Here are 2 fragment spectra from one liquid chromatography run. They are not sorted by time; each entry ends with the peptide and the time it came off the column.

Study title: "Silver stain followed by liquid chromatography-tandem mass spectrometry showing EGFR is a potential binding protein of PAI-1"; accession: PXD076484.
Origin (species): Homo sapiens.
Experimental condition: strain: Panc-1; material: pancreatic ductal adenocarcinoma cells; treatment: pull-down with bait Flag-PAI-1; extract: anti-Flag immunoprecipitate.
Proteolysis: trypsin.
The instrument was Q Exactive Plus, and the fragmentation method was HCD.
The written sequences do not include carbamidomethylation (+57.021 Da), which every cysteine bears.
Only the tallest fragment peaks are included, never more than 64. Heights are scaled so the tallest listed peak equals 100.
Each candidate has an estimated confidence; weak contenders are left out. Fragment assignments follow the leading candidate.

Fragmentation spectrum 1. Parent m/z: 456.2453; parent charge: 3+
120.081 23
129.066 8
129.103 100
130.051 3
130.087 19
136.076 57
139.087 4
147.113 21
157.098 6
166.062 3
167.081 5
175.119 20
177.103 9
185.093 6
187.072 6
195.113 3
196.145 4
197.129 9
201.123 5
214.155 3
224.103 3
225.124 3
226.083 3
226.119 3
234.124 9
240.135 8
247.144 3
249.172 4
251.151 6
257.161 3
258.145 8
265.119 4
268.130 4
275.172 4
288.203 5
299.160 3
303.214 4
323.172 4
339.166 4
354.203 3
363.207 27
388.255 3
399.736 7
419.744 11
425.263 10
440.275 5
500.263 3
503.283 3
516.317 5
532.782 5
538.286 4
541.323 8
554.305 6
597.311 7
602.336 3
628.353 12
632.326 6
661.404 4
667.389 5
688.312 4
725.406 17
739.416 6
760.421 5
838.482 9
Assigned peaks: 147.113 y1, 275.172 y2, 388.255 y3, 503.283 y4, 632.326 y5, 760.421 y6, 538.286 y9²⁺, 602.336 y10²⁺, 129.103 y1-H2O, 130.087 y1-NH3, 257.161 y2-H2O, 258.145 y2-NH3, 136.076 Y immonium
Assignment: YKDSLKEDIQK
Estimated confidence: confident
Another precursor seems to contribute: MKEYGEQIDPSTHRK/4 at m/z 455.48, with 303.214 y2, 440.275 y3, 541.323 y4, 628.353 y5, 725.406 y6
Eluted at 9.6 min

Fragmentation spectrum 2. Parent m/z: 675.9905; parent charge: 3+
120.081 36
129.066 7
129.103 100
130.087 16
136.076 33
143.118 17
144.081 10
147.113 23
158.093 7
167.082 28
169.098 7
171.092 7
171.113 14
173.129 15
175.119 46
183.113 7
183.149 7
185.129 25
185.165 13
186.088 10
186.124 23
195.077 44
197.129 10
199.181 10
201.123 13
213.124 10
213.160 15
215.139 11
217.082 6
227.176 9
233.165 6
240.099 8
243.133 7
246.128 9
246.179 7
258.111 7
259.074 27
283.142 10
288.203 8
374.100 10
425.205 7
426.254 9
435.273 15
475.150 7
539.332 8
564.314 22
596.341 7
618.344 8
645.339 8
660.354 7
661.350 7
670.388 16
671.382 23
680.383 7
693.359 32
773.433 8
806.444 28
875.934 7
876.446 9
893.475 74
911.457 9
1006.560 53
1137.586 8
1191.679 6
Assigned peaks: 175.119 y1, 288.203 y2, 435.273 y3, 564.314 y4, 693.359 y5, 806.444 y6, 893.475 y7, 1006.560 y8, 1191.679 y10, 596.341 y10²⁺, 875.934 y15²⁺, 158.093 y1-NH3, 876.446 y7-NH3, 645.339 y11-NH3²⁺, 259.074 b2-NH3, 374.100 b3-NH3, 475.150 b4-NH3, 120.081 F immonium
Assignment: QM(ox)DTNNDGKLSLEEFIR
Estimated confidence: confident
Eluted at 24.2 min